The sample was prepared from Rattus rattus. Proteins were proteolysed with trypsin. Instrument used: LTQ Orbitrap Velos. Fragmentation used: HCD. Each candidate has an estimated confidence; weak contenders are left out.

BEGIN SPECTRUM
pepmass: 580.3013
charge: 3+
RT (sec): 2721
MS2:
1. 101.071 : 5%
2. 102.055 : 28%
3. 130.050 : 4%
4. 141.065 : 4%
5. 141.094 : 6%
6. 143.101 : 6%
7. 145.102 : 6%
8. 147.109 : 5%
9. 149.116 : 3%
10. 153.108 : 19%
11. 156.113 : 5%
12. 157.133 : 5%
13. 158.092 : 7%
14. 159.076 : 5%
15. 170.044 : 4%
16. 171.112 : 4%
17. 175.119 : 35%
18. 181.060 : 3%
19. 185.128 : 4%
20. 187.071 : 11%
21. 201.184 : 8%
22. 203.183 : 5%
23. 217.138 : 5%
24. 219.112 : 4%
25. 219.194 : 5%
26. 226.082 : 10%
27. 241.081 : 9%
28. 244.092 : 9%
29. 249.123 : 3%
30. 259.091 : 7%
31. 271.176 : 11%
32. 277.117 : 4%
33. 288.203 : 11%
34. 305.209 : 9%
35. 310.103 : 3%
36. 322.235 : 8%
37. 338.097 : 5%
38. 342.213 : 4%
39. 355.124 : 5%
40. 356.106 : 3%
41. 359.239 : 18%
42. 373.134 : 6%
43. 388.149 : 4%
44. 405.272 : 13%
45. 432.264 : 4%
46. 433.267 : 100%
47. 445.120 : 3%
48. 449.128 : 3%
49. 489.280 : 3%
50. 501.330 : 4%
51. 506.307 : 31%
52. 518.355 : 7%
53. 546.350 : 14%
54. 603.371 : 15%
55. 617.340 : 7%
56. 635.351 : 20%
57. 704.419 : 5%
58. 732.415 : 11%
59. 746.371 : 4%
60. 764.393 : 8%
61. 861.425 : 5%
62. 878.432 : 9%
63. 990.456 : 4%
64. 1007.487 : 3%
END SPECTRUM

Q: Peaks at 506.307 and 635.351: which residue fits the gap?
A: Here the gap is 129.044, a match for glutamate (E) with its residue mass of 129.043.

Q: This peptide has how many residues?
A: Residue count: 12.

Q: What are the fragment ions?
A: 175.119 y1, 288.203 y2, 359.239 y3, 506.307 y4, 635.351 y5, 764.393 y6, 878.432 y7, 1007.487 y8, 433.267 b1, 546.350 b2, 603.371 b3, 732.415 b4, 158.092 y1-NH3, 271.176 y2-NH3, 342.213 y3-NH3, 489.280 y4-NH3, 617.340 y5-H2O, 746.371 y6-H2O, 990.456 y8-NH3, 405.272 a1, 518.355 a2, 704.419 a4, 157.133 int(AL-CO), 159.076 int(GE-CO), 171.112 int(LG), 185.128 int(AL), 187.071 int(GE), 219.112 int(FA), 226.082 int(EN-H2O), 241.081 int(EE-H2O), 244.092 int(EN), 249.123 int(EF-CO), 259.091 int(EE), 277.117 int(EF), 355.124 int(EEN-H2O), 373.134 int(EEN), 101.071 Q immonium, 102.055 E immonium, 305.209 intact tag

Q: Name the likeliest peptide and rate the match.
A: (itraq8)-QLGEENEEFALR (99%)

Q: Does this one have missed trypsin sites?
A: Missed sites: 0.